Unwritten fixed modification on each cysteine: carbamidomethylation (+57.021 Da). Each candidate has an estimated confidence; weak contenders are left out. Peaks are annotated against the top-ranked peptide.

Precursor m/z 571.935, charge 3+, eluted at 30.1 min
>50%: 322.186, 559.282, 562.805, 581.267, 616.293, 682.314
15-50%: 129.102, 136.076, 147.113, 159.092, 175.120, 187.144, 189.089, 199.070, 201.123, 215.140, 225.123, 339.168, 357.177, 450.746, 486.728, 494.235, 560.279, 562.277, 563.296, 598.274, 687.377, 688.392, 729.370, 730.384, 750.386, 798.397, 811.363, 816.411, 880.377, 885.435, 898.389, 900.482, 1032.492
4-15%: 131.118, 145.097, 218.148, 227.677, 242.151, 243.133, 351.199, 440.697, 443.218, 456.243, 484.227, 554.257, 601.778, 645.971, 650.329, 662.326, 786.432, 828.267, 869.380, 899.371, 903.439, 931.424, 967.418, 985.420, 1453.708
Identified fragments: 175.12 y1 | 322.19 y2 | 494.24 y4 | 581.27 y5 | 682.31 y6 | 811.36 y7 | 898.39 y8 | 985.42 y9 | 616.29 b6 | 729.37 b7 | 816.41 b8 | 903.44 b9 | 1032.49 b10 | 880.38 y8-H2O | 440.70 y8-H2O^2+ | 967.42 y9-H2O | 798.40 b8-H2O | 885.44 b9-H2O | 443.22 b9-H2O^2+ | 601.78 b12-H2O^2+ | 201.12 int SL
Best hit: KSLGDDISSETSGDFR, confident
Theoretical neutral mass: 1712.7853 Da; Bond coverage: 9 of 15; From protein: Annexin A3 (ANXA3, P12429); Organism: Homo sapiens; Observed mass: 1712.783 Da

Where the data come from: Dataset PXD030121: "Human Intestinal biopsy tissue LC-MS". Biological source: Homo sapiens. Proteomic analysis of colon biopsy tissue from ulcerative colitis patients, comparing responders and non-responders to infliximab, and severe versus mild disease without infliximab history. The aim is to identify candidate drug targets and predictors of non-response to infliximab. Recorded for this sample: material: colon biopsy tissue; clinical group: severe ulcerative colitis; treatment: none (no infliximab history). Peptides were generated by digestion with trypsin. Spectra from Orbitrap Exploris 480, fragmentation method HCD.